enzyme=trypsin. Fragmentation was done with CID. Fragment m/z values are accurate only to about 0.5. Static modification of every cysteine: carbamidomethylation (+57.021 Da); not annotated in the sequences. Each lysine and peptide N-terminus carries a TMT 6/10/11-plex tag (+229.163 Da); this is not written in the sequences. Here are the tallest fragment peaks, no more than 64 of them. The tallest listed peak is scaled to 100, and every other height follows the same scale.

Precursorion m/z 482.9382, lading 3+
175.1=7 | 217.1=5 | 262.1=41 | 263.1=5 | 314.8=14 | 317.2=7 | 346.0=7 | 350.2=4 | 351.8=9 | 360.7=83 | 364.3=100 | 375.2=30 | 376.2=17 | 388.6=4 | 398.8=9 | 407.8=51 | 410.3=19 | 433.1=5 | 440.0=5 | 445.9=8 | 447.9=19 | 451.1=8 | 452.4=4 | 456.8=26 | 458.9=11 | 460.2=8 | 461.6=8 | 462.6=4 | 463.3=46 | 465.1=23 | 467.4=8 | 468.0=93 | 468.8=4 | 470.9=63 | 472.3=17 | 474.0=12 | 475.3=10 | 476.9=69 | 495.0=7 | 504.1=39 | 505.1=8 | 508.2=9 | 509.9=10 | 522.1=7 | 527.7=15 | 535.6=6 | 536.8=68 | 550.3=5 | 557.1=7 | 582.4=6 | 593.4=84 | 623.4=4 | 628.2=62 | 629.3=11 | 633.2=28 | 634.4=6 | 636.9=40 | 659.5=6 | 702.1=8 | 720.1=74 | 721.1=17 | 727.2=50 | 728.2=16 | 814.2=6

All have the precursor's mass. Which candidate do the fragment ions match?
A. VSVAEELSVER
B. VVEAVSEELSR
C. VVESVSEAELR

Final answer: B, VVEAVSEELSR. Match counts for b and y ions: 1 for A, 15 for B and 4 for C.

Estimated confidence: confident
Peak identities: 175.1 -> y1; 262.1 -> y2; 314.8 -> b4++; 317.2 -> y5++; 360.7 -> y6++; 364.3 -> b5++; 375.2 -> y3; 398.8 -> b6-H2O++; 407.8 -> b6++; 410.3 -> y7++; 445.9 -> y8++; 463.3 -> b7-H2O++; 472.3 -> b7++; 476.9 -> parent-H2O+++; 504.1 -> y4; 505.1 -> y4 isotope; 527.7 -> b8-H2O++; 536.8 -> b8++; 557.1 -> b3; 593.4 -> b9++; 628.2 -> b4; 629.3 -> b4 isotope; 633.2 -> y5; 636.9 -> b10++; 720.1 -> y6; 721.1 -> y6 isotope; 727.2 -> b5; 728.2 -> b5 isotope; 814.2 -> b6